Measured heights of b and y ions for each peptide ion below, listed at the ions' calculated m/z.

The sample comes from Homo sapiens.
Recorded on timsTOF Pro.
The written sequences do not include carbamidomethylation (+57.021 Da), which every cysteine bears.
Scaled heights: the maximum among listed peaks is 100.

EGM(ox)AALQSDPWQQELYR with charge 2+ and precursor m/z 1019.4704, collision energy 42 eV
334.107  44 b3
338.182  96 y2
405.144  36 b4
451.266  48 y3
476.181  58 b5
580.309  27 y4
589.265  74 b6
708.367  44 y5
717.324  100 b7
804.356  25 b8
836.426  21 y6
919.383  25 b9
1016.435  5 b10
1119.558  60 y8
1202.515  41 b11
1234.585  30 y9
1321.617  35 y10
1330.573  22 b12
1449.676  22 y11
1562.760  37 y12
1700.758  14 b15

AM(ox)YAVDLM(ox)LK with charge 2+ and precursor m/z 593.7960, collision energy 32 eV
219.080  98 b2
260.197  59 y2
382.143  100 b3
407.232  43 y3
453.180  67 b4
520.316  52 y4
635.343  67 y5
734.412  37 y6
805.449  52 y7
968.512  46 y8

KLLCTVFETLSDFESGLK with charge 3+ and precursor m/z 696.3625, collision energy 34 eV
242.186  85 b2
260.197  30 y2
317.218  62 y3
355.270  47 b3
358.212  58 b6 2+
404.250  85 y4
496.268  100 b8 2+
515.301  90 b4
533.293  37 y5
546.792  46 b9 2+
548.780  13 y10 2+
616.349  97 b5
680.361  75 y6
686.835  10 y12 2+
715.417  82 b6
795.388  81 y7
862.486  54 b7
882.420  73 y8
914.445  44 b16 2+
991.528  19 b8
995.504  10 y9
1092.576  11 b9
1096.552  10 y10
1225.595  11 y11

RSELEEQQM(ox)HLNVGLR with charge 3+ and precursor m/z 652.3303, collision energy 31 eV
288.203  23 y2
345.224  31 y3
372.680  33 b6 2+
373.183  31 b3
404.743  78 y7 2+
436.709  17 b7 2+
444.293  34 y4
478.261  14 y8 2+
486.267  33 b4
500.738  61 b8 2+
542.290  20 y9 2+
558.336  100 y5
574.256  19 b9 2+
606.319  29 y10 2+
615.310  66 b5
642.786  97 b10 2+
670.841  27 y11 2+
671.420  14 y6
699.328  16 b11 2+
735.362  14 y12 2+
744.352  86 b6
756.349  23 b12 2+
791.904  21 y13 2+
805.883  18 b13 2+
808.479  84 y7
834.394  41 b14 2+
856.425  13 y14 2+
872.411  34 b7
890.936  20 b15 2+
899.941  10 y15 2+
955.514  19 y8
1000.469  23 b8
1083.573  22 y9
1147.505  13 b9
1211.631  18 y10

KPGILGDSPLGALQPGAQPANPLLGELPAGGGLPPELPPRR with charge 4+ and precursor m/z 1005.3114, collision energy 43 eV
226.155  37 b2
396.261  26 b4
481.283  46 y8 2+
509.345  20 b5
518.295  22 b11 2+
525.326  33 y4
537.825  43 y9 2+
553.814  100 b12 2+
566.366  45 b6
610.356  41 b13 2+
638.410  7 y5
658.875  20 y13 2+
674.385  43 b14 2+
681.393  43 b7
707.402  40 y14 2+
751.422  35 b16 2+
768.425  62 b8
786.941  39 b17 2+
850.970  72 b18 2+
856.976  32 y17 2+
913.518  34 y18 2+
961.558  33 y8
978.562  28 b10
992.037  50 b21 2+
1018.586  39 y20 2+
1035.583  17 b11
1106.620  30 b12
1111.126  30 y22 2+
1131.663  22 y10
1159.653  42 y23 2+
1219.704  37 b13
1223.682  48 y24 2+
1245.706  44 y12
1287.711  38 y26 2+
1336.238  90 y27 2+
1347.763  16 b14
1413.796  17 y14

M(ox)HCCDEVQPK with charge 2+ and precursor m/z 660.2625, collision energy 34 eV
244.166  61 y2
285.102  41 b2
445.132  97 b3
715.362  38 y6
720.190  50 b5
849.232  53 b6
875.393  59 y7
948.301  52 b7
1035.423  64 y8
1076.359  100 b8